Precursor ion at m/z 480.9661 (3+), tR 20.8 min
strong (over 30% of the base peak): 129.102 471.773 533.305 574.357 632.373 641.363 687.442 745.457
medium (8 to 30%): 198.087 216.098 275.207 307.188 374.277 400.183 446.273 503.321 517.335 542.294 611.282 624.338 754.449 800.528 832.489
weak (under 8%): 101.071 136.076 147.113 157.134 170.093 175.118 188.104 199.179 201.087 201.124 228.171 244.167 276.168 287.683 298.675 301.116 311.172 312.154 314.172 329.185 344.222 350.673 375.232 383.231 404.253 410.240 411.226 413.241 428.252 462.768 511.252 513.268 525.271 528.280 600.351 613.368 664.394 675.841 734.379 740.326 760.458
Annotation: y1+ (147.113), y2+ (275.207), y3+ (374.277), y4+ (503.321), y5+ (574.357), y5++ (287.683), y6+ (687.442), y6++ (344.222), y7+ (800.528), y11++ (600.351), y12++ (664.394), b4+ (428.252), b5+ (542.294), b6+ (641.363), b7+ (754.449), y1-H2O+ (129.102), b4-H2O+ (410.240), b4-NH3+ (411.226), b5-NH3+ (525.271), b6-NH3+ (624.338), a6+ (613.368), internal-ADN (301.116), internal-IAE (314.172), internal-ADNV (400.183), internal-IAEV (413.241)
Hits:
1. LKADNVLIAEVKK: almost certain, 99%
Modifications: none
Chemical formula: C65H117N17O19
Monoisotopic mass: 1439.8712 Da
Error: +3.7 ppm
Share of listed intensity explained: 45%
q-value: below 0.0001
Source protein: Aminoglycoside phosphotransferase (Celly_1374, F0RHT7)
Protein positions: 195-207
Taxon: Cellulophaga lytica
Order not fixed by the main ion series: A3-D4
Likely interfering peptide: QSLVSAVTR [z=2] - y1+ (175.118), b2+ (216.098), y2+ (276.168), b3+ (329.185), y4+ (446.273), y5+ (533.305), y6+ (632.373), y7+ (745.457), y8+ (832.489)

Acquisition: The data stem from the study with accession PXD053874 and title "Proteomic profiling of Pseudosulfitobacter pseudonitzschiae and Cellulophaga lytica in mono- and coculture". The study covers Cellulophaga lytica and Pseudosulfitobacter pseudonitzschiae. Proteolysis: trypsin. Note that the data were acquired on Orbitrap Exploris 480 with HCD fragmentation.